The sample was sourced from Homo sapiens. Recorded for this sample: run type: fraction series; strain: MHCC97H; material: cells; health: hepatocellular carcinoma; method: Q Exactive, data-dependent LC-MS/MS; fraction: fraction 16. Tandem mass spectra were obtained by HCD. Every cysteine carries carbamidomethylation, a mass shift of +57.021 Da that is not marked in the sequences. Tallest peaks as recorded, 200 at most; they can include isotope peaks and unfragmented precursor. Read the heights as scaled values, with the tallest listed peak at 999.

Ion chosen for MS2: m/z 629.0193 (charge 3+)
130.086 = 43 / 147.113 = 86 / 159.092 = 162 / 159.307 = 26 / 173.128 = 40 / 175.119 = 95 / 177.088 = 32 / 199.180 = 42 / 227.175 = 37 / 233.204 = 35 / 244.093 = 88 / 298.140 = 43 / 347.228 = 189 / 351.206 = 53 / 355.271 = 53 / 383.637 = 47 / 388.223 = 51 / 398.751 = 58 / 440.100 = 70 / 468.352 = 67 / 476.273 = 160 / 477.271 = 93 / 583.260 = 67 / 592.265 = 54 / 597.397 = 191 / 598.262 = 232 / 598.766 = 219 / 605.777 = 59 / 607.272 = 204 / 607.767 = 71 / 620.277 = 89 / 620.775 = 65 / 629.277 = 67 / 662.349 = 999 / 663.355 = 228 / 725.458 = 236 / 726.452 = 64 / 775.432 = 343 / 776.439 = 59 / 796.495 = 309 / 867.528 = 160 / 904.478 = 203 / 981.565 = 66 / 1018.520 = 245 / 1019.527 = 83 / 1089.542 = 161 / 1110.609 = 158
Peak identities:
130.086: y1-NH3
147.113: y1
159.092: imm W
199.180: internal LL-CO
227.175: internal LL
244.093: internal NE
347.228: y3
355.271: b3
388.223: y6^2+
398.751: b7^2+
468.352: b4
476.273: y4
477.271: y4 isotope
597.397: b5
662.349: y5
663.355: y5 isotope
725.458: b6
775.432: y6
776.439: y6 isotope
796.495: b7
867.528: b8
904.478: y7
981.565: b9
1018.520: y8
1019.527: y8 isotope
1089.542: y9
1110.609: b10
Candidate: KLLLEQAANEIWESIK
Assignment confidence: very high, 99%
Could also be: none close
PTMs: none
Error: +0.2 ppm
Explained intensity: 74%
Bond coverage: 12 of 15
From protein: Ubiquitin-like modifier-activating enzyme ATG7 (ATG7, O95352)
Position in protein: 102-117
Organism: Homo sapiens
Precursor neutral mass: 1884.036 Da